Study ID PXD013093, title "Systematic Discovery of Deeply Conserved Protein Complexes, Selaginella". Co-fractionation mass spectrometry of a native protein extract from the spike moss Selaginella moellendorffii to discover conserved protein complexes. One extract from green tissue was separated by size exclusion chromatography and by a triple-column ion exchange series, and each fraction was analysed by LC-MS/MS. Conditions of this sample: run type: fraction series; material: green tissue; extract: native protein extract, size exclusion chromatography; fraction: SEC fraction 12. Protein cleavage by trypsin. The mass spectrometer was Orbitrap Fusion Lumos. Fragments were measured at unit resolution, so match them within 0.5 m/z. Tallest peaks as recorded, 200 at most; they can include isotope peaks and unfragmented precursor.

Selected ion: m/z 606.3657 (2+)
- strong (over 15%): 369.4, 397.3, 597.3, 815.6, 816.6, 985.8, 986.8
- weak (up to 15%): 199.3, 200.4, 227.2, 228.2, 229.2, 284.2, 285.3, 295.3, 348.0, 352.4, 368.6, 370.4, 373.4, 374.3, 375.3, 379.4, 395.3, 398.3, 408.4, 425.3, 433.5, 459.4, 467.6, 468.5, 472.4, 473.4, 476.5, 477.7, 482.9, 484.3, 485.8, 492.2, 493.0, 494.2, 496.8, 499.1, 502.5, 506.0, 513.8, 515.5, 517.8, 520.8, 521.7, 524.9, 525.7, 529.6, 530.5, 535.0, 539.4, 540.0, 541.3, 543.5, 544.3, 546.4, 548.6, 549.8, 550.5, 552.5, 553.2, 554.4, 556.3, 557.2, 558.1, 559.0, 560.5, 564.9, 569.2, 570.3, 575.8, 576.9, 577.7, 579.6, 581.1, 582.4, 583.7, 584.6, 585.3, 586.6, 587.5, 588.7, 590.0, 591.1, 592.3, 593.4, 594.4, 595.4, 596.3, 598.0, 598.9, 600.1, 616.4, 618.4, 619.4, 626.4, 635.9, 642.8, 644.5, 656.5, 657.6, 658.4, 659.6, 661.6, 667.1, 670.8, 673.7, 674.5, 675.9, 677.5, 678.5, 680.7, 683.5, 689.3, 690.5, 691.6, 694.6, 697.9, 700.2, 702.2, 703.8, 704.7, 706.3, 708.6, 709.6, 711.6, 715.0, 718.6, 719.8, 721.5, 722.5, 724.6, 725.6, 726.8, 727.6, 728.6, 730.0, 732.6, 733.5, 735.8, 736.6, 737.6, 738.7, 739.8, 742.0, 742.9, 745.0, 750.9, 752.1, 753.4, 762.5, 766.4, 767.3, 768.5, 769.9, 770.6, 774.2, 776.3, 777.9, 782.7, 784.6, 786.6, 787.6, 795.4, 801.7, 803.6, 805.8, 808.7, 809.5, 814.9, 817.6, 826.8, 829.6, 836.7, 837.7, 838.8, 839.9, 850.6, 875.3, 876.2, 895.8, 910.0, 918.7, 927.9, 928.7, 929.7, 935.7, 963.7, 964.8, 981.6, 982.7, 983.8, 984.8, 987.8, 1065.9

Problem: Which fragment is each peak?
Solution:
a2	199.3
b2	227.2
b3	284.2
a4	369.4
b4	397.3
b4 M+1	398.3
y7(2+)	408.4
y5-18	587.5
parent-18(2+)	597.3
y7	815.6
y7 M+1	816.6
b8	837.7
y8	928.7
y8 M+1	929.7
y9	985.8
y9 M+1	986.8

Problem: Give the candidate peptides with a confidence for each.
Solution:
- LIGLPIETVEK: 0.99